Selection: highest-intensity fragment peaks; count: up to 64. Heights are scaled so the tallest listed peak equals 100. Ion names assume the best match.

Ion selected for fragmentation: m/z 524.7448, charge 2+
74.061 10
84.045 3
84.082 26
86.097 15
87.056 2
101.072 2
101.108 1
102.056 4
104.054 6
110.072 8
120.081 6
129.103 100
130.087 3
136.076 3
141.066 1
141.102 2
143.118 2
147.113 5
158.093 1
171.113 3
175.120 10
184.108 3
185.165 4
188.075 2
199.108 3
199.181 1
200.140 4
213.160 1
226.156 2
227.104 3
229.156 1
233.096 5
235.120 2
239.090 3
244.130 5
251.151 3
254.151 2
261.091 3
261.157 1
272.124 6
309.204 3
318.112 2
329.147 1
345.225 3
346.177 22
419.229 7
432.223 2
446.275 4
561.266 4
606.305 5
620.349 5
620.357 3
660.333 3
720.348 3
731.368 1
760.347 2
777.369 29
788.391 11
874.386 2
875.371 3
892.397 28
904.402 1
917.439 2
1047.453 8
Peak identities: y1 +R (175.12) | y3 +GL (345.23) | y4 +T (446.28) | y5 +C[Carbamidomethyl] (606.31) | y6 +N (720.35) | y7 +G (777.37) | y8 +D (892.40) | b2 +[Carbamidomethyl]-VD (272.12) | b3 +G (329.15) | y1-NH3 (158.09) | y7-NH3 (760.35) | y8-NH3 (875.37) | a1 (129.10) | a2 (244.13) | internal-GL-CO (143.12) | internal-GL (171.11) | immonium T (74.06) | immonium L/I (86.10) | immonium N (87.06)
Match: [Carbamidomethyl]-VDGNC[Carbamidomethyl]TGLR
Match probability: 85%
Elemental formula: C40H69N15O16S | Error: -1.6 ppm | Intensity explained: 54% | Cleavages seen: 7 of 8 | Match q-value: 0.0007 | Precursor neutral mass: 1047.475 Da

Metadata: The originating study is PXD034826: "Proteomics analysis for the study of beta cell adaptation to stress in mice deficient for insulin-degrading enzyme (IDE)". Sampled organism(s): Mus musculus. Experimental condition: strain: NOD; material: pancreatic islets. The digestion used trypsin. The data come from timsTOF. The software merged each recognised isotope cluster into one peak at charge 1.